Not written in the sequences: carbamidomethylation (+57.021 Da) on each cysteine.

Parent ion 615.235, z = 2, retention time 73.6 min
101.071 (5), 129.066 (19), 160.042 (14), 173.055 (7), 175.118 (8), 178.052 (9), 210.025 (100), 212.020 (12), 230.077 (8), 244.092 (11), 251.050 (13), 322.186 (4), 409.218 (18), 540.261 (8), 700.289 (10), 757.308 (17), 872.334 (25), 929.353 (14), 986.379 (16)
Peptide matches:
  AGDGGN(+0.98)GCMSFR | near certain, 99%
Molecular formula: C47H72N16O19S2; Intensity explained: 53%; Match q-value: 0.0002; Taxon: Pseudomonas putida; Observed mass: 1228.455 Da
Peak labels: 175.118 = y1 | 322.186 = y2 | 409.218 = y3 | 540.261 = y4 | 700.289 = y5 | 757.308 = y6 | 872.334 = y7 | 929.353 = y8 | 986.379 = y9 | 129.066 = b2 | 244.092 = b3 | 101.071 = a2 | 173.055 = internal GD | 230.077 = internal GDG

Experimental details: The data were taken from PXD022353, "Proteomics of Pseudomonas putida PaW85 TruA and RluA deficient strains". The sample was sourced from Pseudomonas putida KT2440. The sample: strain: PaW85 (KT2440 isogenic); material: whole cells; genotype: wild type; medium: M9 glucose + casamino acids; time: mid-log phase. Digestion: trypsin. Recorded on LTQ Orbitrap XL.